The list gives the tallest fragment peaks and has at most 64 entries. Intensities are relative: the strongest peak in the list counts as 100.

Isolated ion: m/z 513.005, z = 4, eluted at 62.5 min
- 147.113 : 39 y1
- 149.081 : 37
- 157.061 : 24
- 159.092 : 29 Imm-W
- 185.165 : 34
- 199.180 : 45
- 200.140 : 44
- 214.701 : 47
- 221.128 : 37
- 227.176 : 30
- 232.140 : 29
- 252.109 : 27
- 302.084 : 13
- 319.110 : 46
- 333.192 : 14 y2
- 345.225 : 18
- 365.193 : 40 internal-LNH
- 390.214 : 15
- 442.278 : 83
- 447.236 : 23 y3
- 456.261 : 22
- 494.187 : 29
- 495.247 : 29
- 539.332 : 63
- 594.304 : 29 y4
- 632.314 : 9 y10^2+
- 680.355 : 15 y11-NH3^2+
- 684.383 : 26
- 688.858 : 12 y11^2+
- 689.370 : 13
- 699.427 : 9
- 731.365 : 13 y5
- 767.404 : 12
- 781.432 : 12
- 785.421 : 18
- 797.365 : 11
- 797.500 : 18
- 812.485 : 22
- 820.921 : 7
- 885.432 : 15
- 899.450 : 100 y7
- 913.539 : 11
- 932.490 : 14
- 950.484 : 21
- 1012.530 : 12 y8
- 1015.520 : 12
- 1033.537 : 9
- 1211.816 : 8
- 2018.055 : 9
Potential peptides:
#1 NSDENILNHLPAHFNWK - firm, 99%
Calculated monoisotopic mass: 2047.9864 Da
Intensity explained: 27%
Bonds covered: 9 of 16
Protein match: Glutamine-dependent NAD(+) synthetase, putative (PF3D7_0926700, Q8I2P2)
Location: 412-428
Measured neutral mass: 2047.991 Da
Stretches of unproven order: N1-I6, N8-H9, P11-A12

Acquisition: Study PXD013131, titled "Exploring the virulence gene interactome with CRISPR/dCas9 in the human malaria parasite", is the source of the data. The sample was prepared from Plasmodium falciparum 3D7. Sample details: strain: 3D7. The proteins had been digested by trypsin. Mass spectrometer Q Exactive HF-X, fragmentation HCD.